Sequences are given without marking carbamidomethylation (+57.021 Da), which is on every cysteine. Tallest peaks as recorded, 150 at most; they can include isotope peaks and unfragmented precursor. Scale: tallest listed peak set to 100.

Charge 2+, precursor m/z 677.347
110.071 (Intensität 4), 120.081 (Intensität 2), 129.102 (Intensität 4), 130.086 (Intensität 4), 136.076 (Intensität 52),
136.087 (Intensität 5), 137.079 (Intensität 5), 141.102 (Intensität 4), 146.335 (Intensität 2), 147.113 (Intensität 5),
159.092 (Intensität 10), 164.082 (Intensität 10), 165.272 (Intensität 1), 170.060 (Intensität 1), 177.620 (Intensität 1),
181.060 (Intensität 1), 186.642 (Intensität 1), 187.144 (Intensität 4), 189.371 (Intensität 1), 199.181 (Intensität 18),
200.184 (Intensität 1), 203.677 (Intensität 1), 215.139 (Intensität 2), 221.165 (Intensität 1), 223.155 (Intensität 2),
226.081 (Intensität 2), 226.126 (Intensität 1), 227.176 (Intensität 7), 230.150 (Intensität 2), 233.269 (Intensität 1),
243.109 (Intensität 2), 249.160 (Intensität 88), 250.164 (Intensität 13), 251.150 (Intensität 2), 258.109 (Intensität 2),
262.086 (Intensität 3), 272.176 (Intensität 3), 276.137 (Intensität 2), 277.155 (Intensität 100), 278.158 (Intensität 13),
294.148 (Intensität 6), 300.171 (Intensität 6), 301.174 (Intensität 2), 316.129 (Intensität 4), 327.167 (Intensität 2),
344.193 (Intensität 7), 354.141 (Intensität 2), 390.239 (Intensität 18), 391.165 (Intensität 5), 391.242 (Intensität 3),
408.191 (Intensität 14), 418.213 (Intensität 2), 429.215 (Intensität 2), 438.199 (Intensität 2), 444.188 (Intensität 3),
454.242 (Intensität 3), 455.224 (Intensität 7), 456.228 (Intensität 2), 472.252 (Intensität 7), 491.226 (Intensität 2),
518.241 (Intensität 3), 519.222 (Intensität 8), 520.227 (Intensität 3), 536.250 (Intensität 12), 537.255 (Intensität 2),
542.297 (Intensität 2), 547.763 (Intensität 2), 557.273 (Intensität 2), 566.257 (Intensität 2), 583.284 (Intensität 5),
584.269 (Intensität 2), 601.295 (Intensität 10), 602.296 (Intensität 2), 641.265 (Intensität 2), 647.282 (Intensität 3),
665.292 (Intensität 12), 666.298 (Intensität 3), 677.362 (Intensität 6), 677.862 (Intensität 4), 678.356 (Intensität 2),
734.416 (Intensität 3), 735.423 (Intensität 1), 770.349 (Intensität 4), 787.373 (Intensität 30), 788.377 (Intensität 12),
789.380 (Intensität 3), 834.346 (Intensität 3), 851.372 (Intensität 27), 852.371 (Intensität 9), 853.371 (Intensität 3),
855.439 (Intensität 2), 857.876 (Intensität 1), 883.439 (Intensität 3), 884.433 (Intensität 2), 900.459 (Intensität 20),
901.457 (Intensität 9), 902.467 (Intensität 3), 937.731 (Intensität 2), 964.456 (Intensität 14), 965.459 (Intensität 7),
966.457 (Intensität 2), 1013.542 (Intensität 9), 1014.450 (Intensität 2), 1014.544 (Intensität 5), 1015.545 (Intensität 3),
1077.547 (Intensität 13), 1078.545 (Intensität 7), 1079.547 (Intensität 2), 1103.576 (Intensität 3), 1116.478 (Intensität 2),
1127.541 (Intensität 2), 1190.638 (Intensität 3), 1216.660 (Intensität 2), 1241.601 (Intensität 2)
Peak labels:
  277.155 b2
  249.160 a2
  136.076 Imm-Y
  787.373 y6-CH4SO
  851.372 y6
  900.459 y7-CH4SO
  199.181 internal-II-CO
  390.239 b3
  408.191 y3
  964.456 y7
  278.158 b2 iso1
  1077.547 y8
  250.164 a2 iso1
  788.377 y6-CH4SO iso1
  665.292 y5
  536.250 y4
  601.295 y5-CH4SO
  159.092 Imm-W
  852.371 y6 iso1
  1013.542 y8-CH4SO
  901.457 y7-CH4SO iso1
  519.222 y4-NH3
  965.459 y7 iso1
  227.176 internal-II
  472.252 y4-CH4SO
  344.193 y3-CH4SO
  1078.545 y8 iso1
  294.148 y2
  300.171 internal-IW
  137.079 Imm-Y iso1
  147.113 y1
  1014.544 y8-CH4SO iso1
  391.165 y3-NH3
  129.102 y1-H2O
  316.129 internal-WE
  130.086 y1-NH3
  518.241 y4-H2O
  391.242 b3 iso1
  647.282 y5-H2O
  444.188 internal-WEQ
  902.467 y7-CH4SO iso2
  272.176 internal-IW-CO
  262.086 internal-NM[+15.9949]
  834.346 y6-NH3
  789.380 y6-CH4SO iso2
  1015.545 y8-CH4SO iso2
  666.298 y5 iso1
  853.371 y6 iso2
  520.227 y4-NH3 iso1
  966.457 y7 iso2
  1079.547 y8 iso2
  542.297 internal-IIWE
  243.109 internal-QN
  429.215 internal-IWE
  557.273 internal-IWEQ
  537.255 y4 iso1
  602.296 y5-CH4SO iso1
  258.109 internal-EQ
  301.174 internal-IW iso1
  230.150 y2-CH4SO
  276.137 y2-H2O
  200.184 internal-II-CO iso1
Best hit: IYIIWEQNM[+15.9949]K
Confidence: 0.99
Modified residues: oxidation on M9; Chemical formula: C63H96N14O17S; Calculated monoisotopic mass: 1352.6799 Da; Bonds covered: 8 of 9

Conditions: Peptides were generated by digestion with trypsin. Instrument | Q Exactive.